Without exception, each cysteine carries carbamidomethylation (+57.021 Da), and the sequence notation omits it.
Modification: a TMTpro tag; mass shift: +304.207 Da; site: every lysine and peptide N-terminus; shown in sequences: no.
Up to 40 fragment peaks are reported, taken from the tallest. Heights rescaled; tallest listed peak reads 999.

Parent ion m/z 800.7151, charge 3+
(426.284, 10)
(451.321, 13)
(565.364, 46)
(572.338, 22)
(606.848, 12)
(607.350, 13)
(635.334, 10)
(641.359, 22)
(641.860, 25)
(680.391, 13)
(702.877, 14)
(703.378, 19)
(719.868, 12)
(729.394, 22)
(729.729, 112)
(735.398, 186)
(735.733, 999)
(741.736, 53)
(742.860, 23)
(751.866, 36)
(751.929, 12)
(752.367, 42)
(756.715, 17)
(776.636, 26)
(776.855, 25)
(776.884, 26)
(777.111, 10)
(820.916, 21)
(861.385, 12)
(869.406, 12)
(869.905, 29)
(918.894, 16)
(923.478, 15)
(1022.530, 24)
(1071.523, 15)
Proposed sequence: NKYES[Phospho]S[Phospho]NEDNK
How sure: 0.90
PTMs: phosphorylation on S5 and phosphorylation on S6; Chemical formula: C77[13C]21H159N19[15N]6O39P2; Calculated mass: 2399.1229 Da; Cleavages seen: 6 of 10; Source protein: Uncharacterized protein (PF3D7_1206300, A0A143ZZM5); Protein positions: 2447-2457; Measured neutral mass: 2399.123 Da; Residues whose order the peaks leave open: N1-K2, Y3-E4, N7-E8
Explained peaks: 426.284 b2^2+; 451.321 y1; 565.364 y2; 572.338 b4^2+; 606.848 b5-H3PO4^2+; 607.350 b5-H3PO4^2+ M+1; 680.391 y3; 869.406 b9-H3PO4^2+; 923.478 y5

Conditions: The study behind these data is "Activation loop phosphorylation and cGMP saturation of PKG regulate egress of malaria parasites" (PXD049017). The sample comes from Plasmodium falciparum 3D7. Sample conditions: strain: 3D7; material: schizonts; treatment: compound 2 for 2 h then washout for 15 min; extract: phosphopeptides (SMOAC TiO2 and Fe-NTA), high pH reversed-phase fraction; tmt mix: PKG-GFP control, pkg T695A and pkg T695E lines (rapamycin treated), 3 biological x 2 technical replicates; fraction: 4. Digestion was done with trypsin. Setup: Orbitrap Eclipse, CID.